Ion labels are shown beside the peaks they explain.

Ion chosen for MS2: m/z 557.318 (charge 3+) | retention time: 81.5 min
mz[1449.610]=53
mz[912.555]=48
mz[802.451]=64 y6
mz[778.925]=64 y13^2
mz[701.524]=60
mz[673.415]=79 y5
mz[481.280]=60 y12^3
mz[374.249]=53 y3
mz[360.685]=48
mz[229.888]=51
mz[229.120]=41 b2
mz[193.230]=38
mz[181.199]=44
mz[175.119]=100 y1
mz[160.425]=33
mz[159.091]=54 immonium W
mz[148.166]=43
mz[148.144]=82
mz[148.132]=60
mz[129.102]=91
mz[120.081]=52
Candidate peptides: {"LDGKNLVQEWLAKR": "90%"}
Modified residues: none
Formula: C75H124N22O21
Theoretical neutral mass: 1668.9311 Da
Share of listed intensity explained: 42%
Bond coverage: 6 of 13
Protein: Alkaline phosphatase, placental type (ALPP, P05187)
Position in protein: 250-263
Species: Homo sapiens
Precursor neutral mass: 1668.932 Da
Residues whose order the peaks leave open: G3-Q8, W10-L11, A12-K13

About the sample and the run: The analysed material came from Homo sapiens. Proteins were proteolysed with trypsin. The peptide ions were fragmented by HCD; the mass spectrometer was Orbitrap Fusion.